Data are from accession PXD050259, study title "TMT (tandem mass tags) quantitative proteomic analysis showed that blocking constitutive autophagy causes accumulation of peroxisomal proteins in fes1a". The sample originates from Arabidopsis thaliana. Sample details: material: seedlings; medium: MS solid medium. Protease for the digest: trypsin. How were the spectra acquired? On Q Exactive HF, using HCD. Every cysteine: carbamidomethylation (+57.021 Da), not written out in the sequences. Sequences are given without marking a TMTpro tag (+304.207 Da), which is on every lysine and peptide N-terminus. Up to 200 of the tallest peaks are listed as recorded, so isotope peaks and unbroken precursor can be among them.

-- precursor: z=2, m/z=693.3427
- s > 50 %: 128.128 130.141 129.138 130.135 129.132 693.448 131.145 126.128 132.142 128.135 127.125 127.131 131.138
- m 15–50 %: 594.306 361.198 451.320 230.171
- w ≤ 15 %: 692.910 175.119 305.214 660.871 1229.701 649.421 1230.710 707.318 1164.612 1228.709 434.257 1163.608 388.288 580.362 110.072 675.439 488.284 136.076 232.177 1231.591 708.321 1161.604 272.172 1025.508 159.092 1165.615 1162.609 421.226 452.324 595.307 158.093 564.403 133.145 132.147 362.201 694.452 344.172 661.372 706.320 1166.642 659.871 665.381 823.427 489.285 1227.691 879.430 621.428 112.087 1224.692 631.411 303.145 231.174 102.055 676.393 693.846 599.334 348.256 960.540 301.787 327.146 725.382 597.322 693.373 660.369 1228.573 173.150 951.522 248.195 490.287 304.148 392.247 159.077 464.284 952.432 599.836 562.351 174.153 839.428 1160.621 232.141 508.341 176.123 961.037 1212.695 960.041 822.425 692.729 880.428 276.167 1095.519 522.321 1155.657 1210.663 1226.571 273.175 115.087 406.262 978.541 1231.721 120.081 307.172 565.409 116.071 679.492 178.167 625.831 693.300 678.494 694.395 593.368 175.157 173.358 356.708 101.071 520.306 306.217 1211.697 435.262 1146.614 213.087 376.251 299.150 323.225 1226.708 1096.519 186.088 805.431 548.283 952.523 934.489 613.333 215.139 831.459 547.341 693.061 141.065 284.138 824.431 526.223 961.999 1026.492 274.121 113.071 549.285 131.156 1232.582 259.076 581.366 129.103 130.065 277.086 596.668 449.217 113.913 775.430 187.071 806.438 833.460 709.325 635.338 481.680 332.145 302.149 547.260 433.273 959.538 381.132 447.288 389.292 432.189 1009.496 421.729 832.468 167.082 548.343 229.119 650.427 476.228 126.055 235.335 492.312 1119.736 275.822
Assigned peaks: 175.119 is y1 +R, 361.198 is y2 +W, 476.228 is y3 +D, 547.260 is y4 +A, 952.432 is y7 +YQN, 434.257 is b1 +E, 597.322 is b2 +Y, 725.382 is b3 +Q, 839.428 is b4 +N, 158.093 is y1-NH3, 344.172 is y2-NH3, 406.262 is a1, 101.071 is immonium Q, 102.055 is immonium E, 112.087 is immonium R-NH3, 136.076 is immonium Y, 159.092 is immonium W, 305.214 is whole tag, 126.128 is tag reporter, 127.125 is tag reporter, 127.131 is tag reporter, 128.128 is tag reporter, 128.135 is tag reporter, 129.132 is tag reporter, 129.138 is tag reporter, 130.135 is tag reporter, 130.141 is tag reporter, 131.138 is tag reporter, 131.145 is tag reporter, 132.142 is tag reporter, 132.147 is tag reporter, 133.145 is tag reporter, 176.123 is y1 isotope, 306.217 is whole tag isotope, 362.201 is y2 isotope, 435.262 is b1 isotope
Candidate sequences:
- EYQNADWR | high
PTMs: only the fixed ones
Calculated mass: 1384.6696 Da
Precursor mass error: +0.9 ppm
Explained intensity: 69%
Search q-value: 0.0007
Observed mass: 1384.671 Da
Order not shown by the fragments: none